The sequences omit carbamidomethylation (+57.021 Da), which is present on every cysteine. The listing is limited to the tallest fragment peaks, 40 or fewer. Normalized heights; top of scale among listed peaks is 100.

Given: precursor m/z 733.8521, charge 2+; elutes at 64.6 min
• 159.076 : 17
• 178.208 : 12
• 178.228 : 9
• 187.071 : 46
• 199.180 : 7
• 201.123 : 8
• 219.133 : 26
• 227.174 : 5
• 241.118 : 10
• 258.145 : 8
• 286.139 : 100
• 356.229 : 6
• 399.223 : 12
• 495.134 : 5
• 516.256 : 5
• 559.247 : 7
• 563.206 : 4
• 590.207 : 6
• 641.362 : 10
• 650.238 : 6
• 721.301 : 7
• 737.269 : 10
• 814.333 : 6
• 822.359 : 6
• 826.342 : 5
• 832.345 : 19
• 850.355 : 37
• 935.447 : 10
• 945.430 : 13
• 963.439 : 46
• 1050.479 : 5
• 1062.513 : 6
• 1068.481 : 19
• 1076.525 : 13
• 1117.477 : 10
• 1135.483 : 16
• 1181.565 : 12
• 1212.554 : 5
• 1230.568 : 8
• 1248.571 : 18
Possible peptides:
  DAVIK[+114.0429]CCSSLLS | confident
Modifications: a diglycine remnant of ubiquitin on K5; Error: -0.6 ppm; Cleavages seen: 6 of 11; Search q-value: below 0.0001; Protein: Vesicle transport protein SFT2A (SFT2D1, Q8WV19); Location: 148-159; Organism: Homo sapiens; Measured neutral mass: 1465.690 Da; Stretches of unproven order: D1-A2, C6-S9, L11-S12
Peak assignments: 219.133 y2, 826.342 y7, 1068.481 y8, 1181.565 y9, 187.071 b2, 286.139 b3, 399.223 b4, 641.362 b5, 1135.483 b9, 1248.571 b10, 201.123 y2-H2O, 1050.479 y8-H2O, 1117.477 b9-H2O, 1230.568 b10-H2O, 159.076 a2, 258.145 a3, 199.180 int LL-CO, 227.174 int LL, 356.229 int IK[+114.0429], 495.134 int CCSS, 516.256 int IK[+114.0429]C, 563.206 int K[+114.0429]CC, 650.238 int K[+114.0429]CCS

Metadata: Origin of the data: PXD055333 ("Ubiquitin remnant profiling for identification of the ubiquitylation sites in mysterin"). Derived from Homo sapiens. The sample: strain: HEK293T; material: cells; genotype: mysterin RZ finger mutant (H4509A) overexpression; extract: K-ε-GG ubiquitin remnant peptide enrichment. Protein digestion was performed with trypsin. Data were collected with HCD fragmentation on Orbitrap Fusion Lumos.